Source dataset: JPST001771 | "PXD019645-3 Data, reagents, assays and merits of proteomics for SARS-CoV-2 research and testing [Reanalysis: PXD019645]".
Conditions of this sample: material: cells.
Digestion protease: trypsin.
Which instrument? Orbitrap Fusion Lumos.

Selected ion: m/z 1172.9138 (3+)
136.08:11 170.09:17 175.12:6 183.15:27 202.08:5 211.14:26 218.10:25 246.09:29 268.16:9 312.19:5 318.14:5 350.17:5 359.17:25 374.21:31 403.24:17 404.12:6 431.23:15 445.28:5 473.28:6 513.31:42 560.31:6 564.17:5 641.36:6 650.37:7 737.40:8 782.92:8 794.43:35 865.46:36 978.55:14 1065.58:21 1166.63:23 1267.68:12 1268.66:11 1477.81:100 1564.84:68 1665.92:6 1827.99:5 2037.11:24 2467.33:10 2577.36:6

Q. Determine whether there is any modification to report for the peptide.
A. Yes, report carbamidomethylation on C7.

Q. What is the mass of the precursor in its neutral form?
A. The m/z less the proton mass (1.00728), all multiplied by 3, is 3515.720 Da.

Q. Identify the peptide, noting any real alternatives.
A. NMINSSC(cam)DQPLGYPIYVSPLTTSLAGSHPQLR
Chance of being right: 0.99

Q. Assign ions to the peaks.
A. 136.08 -> immonium Y | 175.12 -> y(1) | 183.15 -> PL-CO internal | 202.08 -> NS internal | 211.14 -> PL internal | 218.10 -> a(2) | 246.09 -> b(2) | 268.16 -> PLG internal | 312.19 -> PLT internal | 318.14 -> GYP internal | 350.17 -> YVS internal | 359.17 -> b(3) | 374.21 -> YPI internal | 404.12 -> C(cam)DQ internal | 431.23 -> PLGY internal | 473.28 -> PIYV internal | 513.31 -> y(4) | 560.31 -> PIYVS internal | 641.36 -> PLGYPI internal | 650.37 -> y(5) | 737.40 -> y(6) | 782.92 -> y(15)^2 | 794.43 -> y(7) | 865.46 -> y(8) | 978.55 -> y(9) | 1065.58 -> y(10) | 1166.63 -> y(11) | 1267.68 -> y(12) | 1477.81 -> y(14) | 1564.84 -> y(15) | 2037.11 -> y(19) | 2467.33 -> y(23) | 2577.36 -> y(24)-H2O

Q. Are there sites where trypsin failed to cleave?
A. None present.

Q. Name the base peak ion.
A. Assignment for m/z 1477.81: y(14), i.e. the last 14 residues (PLTTSLAGSHPQLR), charge 1+.